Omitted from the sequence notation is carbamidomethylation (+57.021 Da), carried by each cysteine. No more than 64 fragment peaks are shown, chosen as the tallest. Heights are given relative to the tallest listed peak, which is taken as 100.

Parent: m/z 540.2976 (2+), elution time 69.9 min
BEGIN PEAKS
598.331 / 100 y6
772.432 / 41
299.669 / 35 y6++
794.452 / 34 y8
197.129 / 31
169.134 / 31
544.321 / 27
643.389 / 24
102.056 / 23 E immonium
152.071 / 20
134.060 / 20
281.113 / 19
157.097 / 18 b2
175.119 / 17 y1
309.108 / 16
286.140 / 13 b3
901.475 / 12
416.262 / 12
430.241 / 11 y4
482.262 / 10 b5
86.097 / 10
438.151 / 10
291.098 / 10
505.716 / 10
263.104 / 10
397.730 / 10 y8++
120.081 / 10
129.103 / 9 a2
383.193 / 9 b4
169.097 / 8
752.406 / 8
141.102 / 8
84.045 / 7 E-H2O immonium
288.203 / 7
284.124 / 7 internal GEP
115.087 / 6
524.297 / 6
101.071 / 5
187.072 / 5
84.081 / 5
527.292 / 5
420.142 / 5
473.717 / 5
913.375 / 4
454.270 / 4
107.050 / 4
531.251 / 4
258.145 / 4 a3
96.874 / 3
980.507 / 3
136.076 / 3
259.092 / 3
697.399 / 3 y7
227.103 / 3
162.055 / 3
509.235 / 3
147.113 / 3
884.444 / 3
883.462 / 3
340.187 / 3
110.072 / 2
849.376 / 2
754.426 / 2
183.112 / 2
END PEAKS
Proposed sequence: VGEPVPAPASR (high)
Calculated monoisotopic mass: 1078.5771 Da; Explained intensity: 41%; Backbone bonds with an ion: 6 of 10; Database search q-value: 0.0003; Observed mass: 1078.581 Da

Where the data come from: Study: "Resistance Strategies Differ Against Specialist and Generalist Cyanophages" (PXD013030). Conditions of this sample: organism: Synechococcus; treatment: cyanophage infection. Protease: trypsin. Acquisition details: instrument Q Exactive, fragmentation HCD.